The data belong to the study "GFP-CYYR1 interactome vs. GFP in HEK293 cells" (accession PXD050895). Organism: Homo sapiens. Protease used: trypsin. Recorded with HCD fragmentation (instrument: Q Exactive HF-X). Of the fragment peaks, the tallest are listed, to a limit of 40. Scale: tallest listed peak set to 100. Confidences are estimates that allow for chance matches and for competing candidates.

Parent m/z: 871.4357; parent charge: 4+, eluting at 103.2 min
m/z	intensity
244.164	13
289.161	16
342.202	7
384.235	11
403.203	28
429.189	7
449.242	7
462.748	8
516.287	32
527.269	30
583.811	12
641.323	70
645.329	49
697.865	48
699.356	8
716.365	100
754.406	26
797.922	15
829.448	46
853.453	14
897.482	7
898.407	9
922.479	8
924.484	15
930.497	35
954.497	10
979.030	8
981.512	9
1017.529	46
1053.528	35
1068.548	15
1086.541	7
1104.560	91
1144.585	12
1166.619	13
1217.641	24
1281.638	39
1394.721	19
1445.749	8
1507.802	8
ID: EEAVQTFNYLCDLIESNHPIVLGPNNTNLPK [60%]
Neutral mass: 3481.714 Da
Fragment assignments:
y(2): 244.16
y(21)^2: 1144.59
y(9): 954.50
y(18)^2: 979.03
y(17)^2: 922.48
y(8)^2: 449.24
y(8): 897.48
Probable second peptide in the scan: GGLRPGSLDAEIDLLSSTLAELNGGR, 3+, precursor 871.13. Ions: y(3) 289.16, b(4) 384.24, y(4) 403.20, y(5) 516.29, y(6) 645.33, y(7) 716.37, y(8) 829.45, b(9) 853.45, b(10) 924.48, y(9) 930.50, y(10) 1017.53, b(11) 1053.53, y(11) 1104.56, b(12) 1166.62, y(12) 1217.64, b(13) 1281.64, b(14) 1394.72, y(14) 1445.75, b(15) 1507.80